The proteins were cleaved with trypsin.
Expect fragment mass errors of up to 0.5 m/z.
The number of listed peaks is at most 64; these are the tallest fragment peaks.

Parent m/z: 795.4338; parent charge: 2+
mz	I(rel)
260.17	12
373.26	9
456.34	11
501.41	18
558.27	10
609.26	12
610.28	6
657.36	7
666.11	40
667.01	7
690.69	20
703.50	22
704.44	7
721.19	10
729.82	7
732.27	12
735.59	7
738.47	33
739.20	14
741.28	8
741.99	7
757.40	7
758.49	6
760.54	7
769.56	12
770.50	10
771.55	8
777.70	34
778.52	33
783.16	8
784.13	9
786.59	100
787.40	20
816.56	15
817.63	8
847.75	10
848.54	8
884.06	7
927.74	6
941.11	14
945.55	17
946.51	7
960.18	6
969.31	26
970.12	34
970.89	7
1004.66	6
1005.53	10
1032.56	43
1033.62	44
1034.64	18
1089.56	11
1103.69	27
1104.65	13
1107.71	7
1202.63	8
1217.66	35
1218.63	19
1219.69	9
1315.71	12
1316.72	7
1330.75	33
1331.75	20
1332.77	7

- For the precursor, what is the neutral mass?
  1588.853 Da, obtained as 2 × (m/z − 1.00728).

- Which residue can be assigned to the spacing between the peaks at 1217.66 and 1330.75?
  The spacing comes out at 113.09. That corresponds to leucine or isoleucine (L/I), residue mass 113.08.

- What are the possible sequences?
  MQLNASEISDLIKK
P(correct): 99%

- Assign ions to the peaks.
  b(2) at 260.17 | b(3) at 373.26 | y(4) at 501.41 | b(5) at 558.27 | y(12)²⁺ at 666.11 | y(6) at 703.50 | y(6)+i at 704.44 | b(7)-NH3 at 757.40 | precursor-H2O²⁺ at 786.59 | y(7) at 816.56 | y(7)+i at 817.63 | y(8) at 945.55 | y(9) at 1032.56 | b(10) at 1089.56 | y(10) at 1103.69 | y(10)+i at 1104.65 | b(11) at 1202.63 | y(11) at 1217.66 | y(11)+i at 1218.63 | b(12) at 1315.71 | b(12)+i at 1316.72 | y(12) at 1330.75 | y(12)+i at 1331.75

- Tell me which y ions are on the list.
  y4, y6, y7, y8, y9, y10, y11 and y12.

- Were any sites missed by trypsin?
  Yes; the enzyme missed 1, after K13.

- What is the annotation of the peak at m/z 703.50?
  That peak, m/z 703.50, is y(6): the last 6 residues (SDLIKK), charge 1+.

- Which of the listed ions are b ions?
  b2, b3, b5, b10, b11 and b12.